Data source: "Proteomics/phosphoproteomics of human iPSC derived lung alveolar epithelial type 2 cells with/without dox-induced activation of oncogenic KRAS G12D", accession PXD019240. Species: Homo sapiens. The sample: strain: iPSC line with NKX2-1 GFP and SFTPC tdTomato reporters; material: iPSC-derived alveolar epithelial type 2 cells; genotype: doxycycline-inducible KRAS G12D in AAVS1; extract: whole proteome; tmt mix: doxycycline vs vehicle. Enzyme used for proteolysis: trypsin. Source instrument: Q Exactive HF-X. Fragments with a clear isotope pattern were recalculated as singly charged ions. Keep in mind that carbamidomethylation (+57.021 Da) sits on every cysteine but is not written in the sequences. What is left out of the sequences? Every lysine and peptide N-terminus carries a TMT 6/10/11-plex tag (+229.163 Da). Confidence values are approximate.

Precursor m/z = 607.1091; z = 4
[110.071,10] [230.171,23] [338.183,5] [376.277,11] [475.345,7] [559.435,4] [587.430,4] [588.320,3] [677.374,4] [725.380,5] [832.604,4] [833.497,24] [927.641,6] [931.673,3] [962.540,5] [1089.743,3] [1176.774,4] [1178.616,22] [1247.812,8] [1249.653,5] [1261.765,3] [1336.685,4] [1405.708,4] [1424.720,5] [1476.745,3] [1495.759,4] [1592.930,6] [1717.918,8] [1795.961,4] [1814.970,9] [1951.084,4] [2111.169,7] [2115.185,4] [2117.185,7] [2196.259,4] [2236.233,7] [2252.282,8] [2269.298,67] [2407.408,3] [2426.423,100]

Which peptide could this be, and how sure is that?
1. KMDETDASSAVKVK	almost certain, 99%

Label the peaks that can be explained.
230.171 tag ion, 376.277 y1+, 475.345 y2+, 559.435 a1+, 587.430 b1+, 832.604 y3+, 833.497 b3+, 931.673 y4+, 962.540 b4+, 1089.743 y6+, 1176.774 y7+, 1178.616 b6+, 1247.812 y8+, 1249.653 b7+, 1336.685 b8+, 1405.708 b9-H2O+, 1476.745 b10-H2O+, 1592.930 y11+, 1951.084 b12+

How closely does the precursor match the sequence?
From the calculated m/z, 607.1090, an error of +0.1 ppm follows.

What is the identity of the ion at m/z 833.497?
Peak at m/z 833.497, assigned b3+: the first 3 residues (KMD), charge 1+.